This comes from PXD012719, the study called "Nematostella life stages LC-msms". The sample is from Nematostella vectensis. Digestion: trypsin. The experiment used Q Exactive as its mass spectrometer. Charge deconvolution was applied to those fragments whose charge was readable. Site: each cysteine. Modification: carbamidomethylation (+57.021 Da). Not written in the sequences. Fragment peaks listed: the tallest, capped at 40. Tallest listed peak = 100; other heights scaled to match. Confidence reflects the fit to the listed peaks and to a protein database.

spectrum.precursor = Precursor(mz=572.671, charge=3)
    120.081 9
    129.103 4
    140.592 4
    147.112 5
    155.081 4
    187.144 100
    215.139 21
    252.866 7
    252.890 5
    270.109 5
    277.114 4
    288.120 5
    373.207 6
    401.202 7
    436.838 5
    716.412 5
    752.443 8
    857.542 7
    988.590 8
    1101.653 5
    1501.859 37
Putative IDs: {"TLATDILMGLLKEVAK": 0.90}
PTMs: none
Chemical formula: C77H138N18O23S
Explained intensity: 78%
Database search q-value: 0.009
Measured neutral mass: 1714.991 Da
Peak annotations:
    120.081 9 [?]
    129.103 4 [y1-H2O]
    140.592 4 [?]
    147.112 5 [y1]
    155.081 4 [?]
    187.144 100 [a2]
    215.139 21 [b2]
    252.866 7 [?]
    252.890 5 [?]
    270.109 5 [internal ATD-H2O]
    277.114 4 [?]
    288.120 5 [internal ATD]
    373.207 6 [?]
    401.202 7 [internal LATD]
    436.838 5 [?]
    716.412 5 [?]
    752.443 8 [?]
    857.542 7 [y8]
    988.590 8 [y9]
    1101.653 5 [y10]
    1501.859 37 [y14]